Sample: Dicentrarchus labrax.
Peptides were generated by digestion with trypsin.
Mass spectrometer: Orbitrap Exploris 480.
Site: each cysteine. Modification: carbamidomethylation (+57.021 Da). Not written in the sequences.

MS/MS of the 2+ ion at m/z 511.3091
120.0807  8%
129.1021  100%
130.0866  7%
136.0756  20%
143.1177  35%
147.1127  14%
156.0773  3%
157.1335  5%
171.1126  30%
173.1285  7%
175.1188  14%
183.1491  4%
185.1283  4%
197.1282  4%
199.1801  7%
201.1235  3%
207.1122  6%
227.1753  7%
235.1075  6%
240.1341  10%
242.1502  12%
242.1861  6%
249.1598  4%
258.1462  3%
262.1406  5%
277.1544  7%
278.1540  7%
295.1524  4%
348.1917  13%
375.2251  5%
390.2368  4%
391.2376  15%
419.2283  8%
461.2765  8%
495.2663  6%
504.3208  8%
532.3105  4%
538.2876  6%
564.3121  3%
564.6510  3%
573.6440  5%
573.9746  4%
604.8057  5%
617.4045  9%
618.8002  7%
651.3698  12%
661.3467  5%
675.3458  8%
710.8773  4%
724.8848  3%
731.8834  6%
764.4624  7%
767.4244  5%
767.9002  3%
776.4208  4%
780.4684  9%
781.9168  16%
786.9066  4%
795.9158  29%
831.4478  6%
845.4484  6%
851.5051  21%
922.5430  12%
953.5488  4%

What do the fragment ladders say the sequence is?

Converting the precursor at m/z 511.3091 (2+) to neutral mass gives 1020.604 Da.

We read the y series from the C-terminus, starting from water plus a proton (19.018):
y1 147.1127: +128.0949 = K
y2 278.1540: +131.0413 = M
y3 391.2376: +113.0836 = L/I
y4 504.3208: +113.0832 = L/I
y5 617.4045: +113.0837 = L/I
y6 780.4684: +163.0639 = Y
y7 851.5051: +71.0367 = A
y8 922.5430: +71.0379 = A
From: last y ion; to: whole peptide (MH+); difference: 99.07 = V

b ions read from the N-terminal end; the starting point is a proton (1.007):
b2 171.1126: +170.1053 = maybe A + V, or G + L/I; order not shown
b3 242.1502: +71.0376 = A

Matched to VAAYLILMK, 1020.604 Da calc. The mass differences alone cannot distinguish L from I.

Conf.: near certain, 99%
Matched peaks: 129.1021 [y(1)-H2O]; 130.0866 [y(1)-NH3]; 136.0756 [Imm-Y]; 143.1177 [a(2)]; 147.1127 [y(1)]; 171.1126 [b(2)]; 242.1502 [b(3)]; 278.1540 [y(2)]; 348.1917 [internal AYL]; 390.2368 [internal YLI]; 391.2376 [y(3)]; 419.2283 [internal AAYL]; 461.2765 [internal AYLI]; 504.3208 [y(4)]; 617.4045 [y(5)]; 780.4684 [y(6)]; 851.5051 [y(7)]; 922.5430 [y(8)]